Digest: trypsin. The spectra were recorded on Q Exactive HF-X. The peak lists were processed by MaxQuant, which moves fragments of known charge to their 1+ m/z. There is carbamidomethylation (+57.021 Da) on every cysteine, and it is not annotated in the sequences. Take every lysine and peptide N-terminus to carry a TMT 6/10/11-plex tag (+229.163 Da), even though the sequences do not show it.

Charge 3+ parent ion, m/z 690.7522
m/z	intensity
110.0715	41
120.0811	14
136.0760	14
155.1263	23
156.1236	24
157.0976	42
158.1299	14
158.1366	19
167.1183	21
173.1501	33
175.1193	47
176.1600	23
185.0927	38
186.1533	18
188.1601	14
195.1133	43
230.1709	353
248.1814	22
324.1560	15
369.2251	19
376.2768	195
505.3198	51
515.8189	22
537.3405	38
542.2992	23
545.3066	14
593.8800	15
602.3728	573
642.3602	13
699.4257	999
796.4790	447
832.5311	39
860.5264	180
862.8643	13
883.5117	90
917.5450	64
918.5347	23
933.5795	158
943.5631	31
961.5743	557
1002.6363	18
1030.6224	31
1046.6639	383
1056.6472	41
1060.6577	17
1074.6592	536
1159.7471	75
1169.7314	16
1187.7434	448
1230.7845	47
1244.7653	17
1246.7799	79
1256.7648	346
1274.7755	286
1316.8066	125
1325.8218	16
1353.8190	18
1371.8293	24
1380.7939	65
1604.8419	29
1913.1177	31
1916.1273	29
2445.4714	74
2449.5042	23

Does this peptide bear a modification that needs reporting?
None to report.

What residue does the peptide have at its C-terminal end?
Lysine, written K.

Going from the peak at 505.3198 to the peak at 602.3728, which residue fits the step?
The residue matching the gap of 97.0530 is proline (P), residue mass 97.0528.

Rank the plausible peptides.
GKSETILSPPPEK
Match probability: 0.99

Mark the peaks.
{"157.0976": "int(SP-CO)", "167.1183": "int(PP-CO)", "185.0927": "int(SP)", "195.1133": "int(PP)", "230.1709": "tag ion", "324.1560": "int(PPE)", "376.2768": "y(1)", "505.3198": "y(2)", "602.3728": "y(3)", "699.4257": "y(4)", "796.4790": "y(5)", "832.5311": "a(4)", "860.5264": "b(4)", "883.5117": "y(6)", "933.5795": "a(5)", "943.5631": "b(5)-H2O", "961.5743": "b(5)", "1046.6639": "a(6)", "1056.6472": "b(6)-H2O", "1074.6592": "b(6)", "1159.7471": "a(7)", "1169.7314": "b(7)-H2O", "1187.7434": "b(7)", "1246.7799": "a(8)", "1256.7648": "b(8)-H2O", "1274.7755": "b(8)", "1353.8190": "b(9)-H2O", "1371.8293": "b(9)"}

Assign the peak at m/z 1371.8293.
m/z 1371.8293 = b(9); the first 9 residues (GKSETILSP), charge 1+.

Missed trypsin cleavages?
1 altogether: after K2.

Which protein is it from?
Core histone macro-H2A.2 (MACROH2A2, Q9P0M6), residues 122 to 134.

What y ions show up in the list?
y1, y2, y3, y4, y5 and y6.